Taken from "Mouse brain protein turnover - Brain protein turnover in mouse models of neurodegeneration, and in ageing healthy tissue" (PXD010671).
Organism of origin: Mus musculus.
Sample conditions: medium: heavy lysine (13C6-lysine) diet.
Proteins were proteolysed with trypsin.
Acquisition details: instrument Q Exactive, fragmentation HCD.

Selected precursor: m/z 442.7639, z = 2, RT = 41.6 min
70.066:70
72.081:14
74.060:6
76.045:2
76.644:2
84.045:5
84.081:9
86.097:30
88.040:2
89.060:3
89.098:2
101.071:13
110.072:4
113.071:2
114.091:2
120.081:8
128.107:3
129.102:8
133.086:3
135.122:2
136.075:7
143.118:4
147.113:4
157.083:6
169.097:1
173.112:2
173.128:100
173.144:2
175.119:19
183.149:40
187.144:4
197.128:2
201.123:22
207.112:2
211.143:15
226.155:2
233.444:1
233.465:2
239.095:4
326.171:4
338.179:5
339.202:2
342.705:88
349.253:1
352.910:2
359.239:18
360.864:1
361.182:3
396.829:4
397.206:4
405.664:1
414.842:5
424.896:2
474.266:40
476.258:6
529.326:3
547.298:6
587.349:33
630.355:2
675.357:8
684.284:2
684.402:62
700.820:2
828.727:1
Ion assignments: 175.119 [y1], 359.239 [y3], 474.266 [y4], 587.349 [y5], 684.402 [y6], 342.705 [y6^2], 201.123 [b2], 74.060 [a1], 173.128 [a2], 183.149 [int(PL-CO)], 197.128 [int(VP)], 211.143 [int(PL)], 326.171 [int(PLD)], 397.206 [int(PLDA)], 70.066 [imm(P)], 72.081 [imm(V)], 86.097 [imm(L/I)], 88.040 [imm(D)]
Ranked matches:
1. TVPLDALR (0.98)
Mods: none; Chemical formula: C39H69N11O12; Bonds covered: 5 of 7; Protein match: Adhesion G protein-coupled receptor B1 (Adgrb1, Q3UHD1); Position in protein: 911-918